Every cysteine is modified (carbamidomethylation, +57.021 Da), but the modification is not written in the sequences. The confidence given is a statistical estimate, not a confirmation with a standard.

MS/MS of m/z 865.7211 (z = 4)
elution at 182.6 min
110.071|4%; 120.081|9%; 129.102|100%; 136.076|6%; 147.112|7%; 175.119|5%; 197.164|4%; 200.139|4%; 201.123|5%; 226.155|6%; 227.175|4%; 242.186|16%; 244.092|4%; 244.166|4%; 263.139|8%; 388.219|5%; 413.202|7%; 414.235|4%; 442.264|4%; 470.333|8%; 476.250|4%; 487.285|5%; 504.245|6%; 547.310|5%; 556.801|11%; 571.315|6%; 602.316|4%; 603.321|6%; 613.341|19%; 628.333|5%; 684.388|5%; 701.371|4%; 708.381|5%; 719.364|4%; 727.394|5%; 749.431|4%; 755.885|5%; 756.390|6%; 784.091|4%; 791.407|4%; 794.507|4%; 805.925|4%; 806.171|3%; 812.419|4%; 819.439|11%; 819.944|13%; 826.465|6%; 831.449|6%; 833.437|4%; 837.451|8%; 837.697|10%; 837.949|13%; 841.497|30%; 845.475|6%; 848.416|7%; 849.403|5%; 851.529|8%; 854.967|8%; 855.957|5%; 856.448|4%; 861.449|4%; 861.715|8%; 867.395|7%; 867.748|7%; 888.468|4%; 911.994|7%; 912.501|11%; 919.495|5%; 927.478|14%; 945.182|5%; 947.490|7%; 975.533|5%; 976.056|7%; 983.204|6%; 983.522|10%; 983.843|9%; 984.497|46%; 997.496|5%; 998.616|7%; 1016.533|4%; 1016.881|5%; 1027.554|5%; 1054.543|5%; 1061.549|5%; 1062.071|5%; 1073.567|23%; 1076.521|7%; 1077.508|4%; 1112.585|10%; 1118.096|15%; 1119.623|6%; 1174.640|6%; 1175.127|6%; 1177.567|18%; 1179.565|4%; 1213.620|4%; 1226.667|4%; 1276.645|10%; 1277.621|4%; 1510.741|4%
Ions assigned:
147.112  y(1)
244.166  y(2)
388.219  y(4)
487.285  y(5)
602.316  y(6)
701.371  y(7)
927.478  y(9)
984.497  y(10)
1112.585  y(11)
556.801  y(11)++
613.341  y(12)++
819.439  y(16)++
854.967  y(17)++
975.533  y(19)++
831.449  y(24)+++
983.204  y(29)+++
1054.543  y(31)+++
1073.567  y(32)+++
837.451  y(33)++++
242.186  b(2)
414.235  b(4)
628.333  b(6)
727.394  b(7)
755.885  b(15)++
812.419  b(16)++
911.994  b(18)++
1118.096  b(22)++
1174.640  b(23)++
129.102  y(1)-H2O
226.155  y(2)-H2O
476.250  b(10)-NH3++
861.449  prec-NH3++++
413.202  int PSLD
756.390  b(15)++ 13C
819.944  y(16)++ 13C
837.697  y(33)++++ 13C
837.949  y(33)++++ 13C2
912.501  b(18)++ 13C
Ranked matches:
  LKGDVDVSGPKLEGDIKAPSLDIKGPEVDVSGPK (0.99)
PTMs: none
Elemental formula: C152H255N39O52
Explained intensity: 54%
Neutral mass: 3458.855 Da
Order taken from the database: S8-P10, K11-D15, P19-D22, P26-E27, S31-G32

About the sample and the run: Origin (species): Homo sapiens. The sample: material: cell line; strain: OVCA433. Proteins were cut into peptides with trypsin. Fragmentation was carried out by HCD.